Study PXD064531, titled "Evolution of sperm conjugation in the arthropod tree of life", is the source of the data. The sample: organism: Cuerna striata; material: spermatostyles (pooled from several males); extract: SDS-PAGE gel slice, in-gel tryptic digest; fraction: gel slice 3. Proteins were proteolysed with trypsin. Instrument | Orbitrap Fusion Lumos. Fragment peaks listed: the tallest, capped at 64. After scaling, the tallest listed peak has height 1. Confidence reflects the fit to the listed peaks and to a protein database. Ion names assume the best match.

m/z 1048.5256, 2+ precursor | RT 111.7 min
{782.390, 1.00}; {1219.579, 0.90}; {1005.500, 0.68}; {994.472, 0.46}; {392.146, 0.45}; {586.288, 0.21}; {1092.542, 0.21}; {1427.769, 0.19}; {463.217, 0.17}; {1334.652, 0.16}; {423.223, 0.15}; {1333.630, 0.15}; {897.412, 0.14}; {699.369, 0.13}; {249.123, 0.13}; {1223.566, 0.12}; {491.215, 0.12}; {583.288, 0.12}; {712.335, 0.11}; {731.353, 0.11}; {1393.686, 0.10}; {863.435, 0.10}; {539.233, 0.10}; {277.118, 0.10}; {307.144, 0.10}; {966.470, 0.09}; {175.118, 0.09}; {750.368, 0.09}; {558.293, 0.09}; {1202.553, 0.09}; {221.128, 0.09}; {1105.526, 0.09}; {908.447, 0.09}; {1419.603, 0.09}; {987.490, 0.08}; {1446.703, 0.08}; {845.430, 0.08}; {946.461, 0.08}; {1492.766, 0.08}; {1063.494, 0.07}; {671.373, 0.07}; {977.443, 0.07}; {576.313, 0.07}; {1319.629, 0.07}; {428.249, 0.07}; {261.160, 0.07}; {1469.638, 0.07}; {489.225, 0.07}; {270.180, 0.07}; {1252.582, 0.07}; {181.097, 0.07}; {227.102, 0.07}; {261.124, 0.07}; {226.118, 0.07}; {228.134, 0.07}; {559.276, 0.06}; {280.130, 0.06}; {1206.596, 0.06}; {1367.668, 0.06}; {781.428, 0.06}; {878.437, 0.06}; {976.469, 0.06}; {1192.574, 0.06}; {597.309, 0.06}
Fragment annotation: 307.14 y2, 583.29 y4, 712.34 y5, 908.45 y7, 1005.50 y8, 1092.54 y9, 1223.57 y10, 1393.69 y12, 1492.77 y13, 277.12 b2, 392.15 b3, 491.22 b4, 987.49 y8-H2O, 1319.63 y11-NH3, 966.47 y17-NH3 2+, 586.29 b5-H2O, 249.12 a2, 463.22 a4, 270.18 internal IVG, 423.22 internal PPVE, 699.37 internal PPVEYI
Candidates: {"FEDVIVGLMSPPVEYIC(cam)K": "99%"}
Modified residues: carbamidomethylation on C17 | Theoretical neutral mass: 2095.0370 Da | Bond coverage: 12 of 17 | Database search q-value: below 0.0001 | Protein match: Annexin (g.32834, A0A1B6FG98) | Measured neutral mass: 2095.037 Da